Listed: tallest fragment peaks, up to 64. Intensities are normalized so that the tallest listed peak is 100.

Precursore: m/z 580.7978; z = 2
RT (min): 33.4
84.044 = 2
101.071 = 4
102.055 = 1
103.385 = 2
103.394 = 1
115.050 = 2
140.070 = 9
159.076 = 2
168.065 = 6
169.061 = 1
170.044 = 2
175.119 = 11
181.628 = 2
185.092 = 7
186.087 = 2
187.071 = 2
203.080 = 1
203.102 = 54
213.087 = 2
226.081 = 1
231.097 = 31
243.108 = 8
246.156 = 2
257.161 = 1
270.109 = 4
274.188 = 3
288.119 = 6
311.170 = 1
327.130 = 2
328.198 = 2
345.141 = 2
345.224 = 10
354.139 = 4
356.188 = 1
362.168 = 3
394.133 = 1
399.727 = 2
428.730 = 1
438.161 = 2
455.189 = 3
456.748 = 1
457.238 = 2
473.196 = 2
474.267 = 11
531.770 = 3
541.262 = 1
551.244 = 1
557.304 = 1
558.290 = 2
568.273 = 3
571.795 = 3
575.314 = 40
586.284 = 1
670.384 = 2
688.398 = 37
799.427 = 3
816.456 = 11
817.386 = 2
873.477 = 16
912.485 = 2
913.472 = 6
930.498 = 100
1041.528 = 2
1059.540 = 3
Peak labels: y1 at 175.119; y2 at 274.188; y3 at 345.224; y4 at 474.267; y5 at 575.314; y6 at 688.398; y7 at 816.456; y8 at 873.477; y9 at 930.498; y10 at 1059.540; b2 at 231.097; b3 at 288.119; b4 at 345.141; b5 at 473.196; b6 at 586.284; y2-NH3 at 257.161; y3-NH3 at 328.198; y4-NH3 at 457.238; y5-H2O at 557.304; y5-NH3 at 558.290; y6-H2O at 670.384; y7-NH3 at 799.427; y7-H2O(2+) at 399.727; y8-NH3(2+) at 428.730; y9-H2O at 912.485; y9-NH3 at 913.472; y9-H2O(2+) at 456.748; y10-H2O at 1041.528; b2-H2O at 213.087; b3-H2O at 270.109; b4-H2O at 327.130; b5-H2O at 455.189; b6-H2O at 568.273; a2 at 203.102; precursor-H2O(2+) at 571.795; int. GG at 115.050; int. EG-CO at 159.076; int. EG-H2O at 169.061; int. GQ at 186.087; int. EG at 187.071; int. GGQ at 243.108; E-H2O immonium at 84.044; Q immonium at 101.071; E immonium at 102.055
Best match: TEGGQLTEAVR (99%)
Modifications: none
Molecular formula: C47H81N15O19
Calculated mass: 1159.5833 Da
Intensity explained: 89%
Stretches of unproven order: none

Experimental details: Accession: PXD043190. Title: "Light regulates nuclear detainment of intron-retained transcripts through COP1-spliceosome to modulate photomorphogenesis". The sample under study is from Arabidopsis thaliana. Recorded for this sample: genotype: DCS2 overexpression (YFP tag); treatment: immunoprecipitation bait DCS2 (YFP tag). enzyme=trypsin. Run on Orbitrap Fusion, fragmented with HCD.